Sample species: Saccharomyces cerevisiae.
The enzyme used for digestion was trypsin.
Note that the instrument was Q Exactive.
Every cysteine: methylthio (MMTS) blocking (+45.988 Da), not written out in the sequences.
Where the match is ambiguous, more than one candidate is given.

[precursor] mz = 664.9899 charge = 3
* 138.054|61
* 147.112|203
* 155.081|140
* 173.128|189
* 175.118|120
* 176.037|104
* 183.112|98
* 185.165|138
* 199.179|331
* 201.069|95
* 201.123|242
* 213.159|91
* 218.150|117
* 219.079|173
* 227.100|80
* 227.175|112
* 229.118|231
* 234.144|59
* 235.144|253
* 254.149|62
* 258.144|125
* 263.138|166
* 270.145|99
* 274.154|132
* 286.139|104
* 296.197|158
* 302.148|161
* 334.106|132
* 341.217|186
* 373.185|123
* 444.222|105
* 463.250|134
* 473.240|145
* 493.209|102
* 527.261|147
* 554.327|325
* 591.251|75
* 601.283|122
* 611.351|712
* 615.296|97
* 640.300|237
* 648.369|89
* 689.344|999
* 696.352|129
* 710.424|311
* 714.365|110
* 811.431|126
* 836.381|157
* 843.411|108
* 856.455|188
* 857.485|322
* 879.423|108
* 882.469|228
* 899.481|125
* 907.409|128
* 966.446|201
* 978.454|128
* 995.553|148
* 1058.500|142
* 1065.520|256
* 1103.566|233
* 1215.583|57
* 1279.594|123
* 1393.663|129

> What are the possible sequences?
IDLGDTVPGFAAM[Oxidation]PESAASK
Posterior probability: 99%

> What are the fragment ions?
y1+ = 147.112, y2+ = 234.144, y5+ = 463.250, y7+ = 689.344, y8+ = 836.381, y9+ = 907.409, y10+ = 978.454, y13+ = 1279.594, y13++ = 640.300, b2+ = 229.118, b6+ = 615.296, b7+ = 714.365, b7-H2O+ = 696.352, a2+ = 201.123, int VPG = 254.149, int DLG = 286.139, int PGF = 302.148, int PGFA = 373.185, int PGFAA = 444.222

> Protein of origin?
Ceramide synthase LAG1 (LAG1, P38703), residues 28 to 47.

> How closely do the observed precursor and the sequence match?
The calculated m/z equals 664.9909; accordingly, the error equals -1.6 ppm.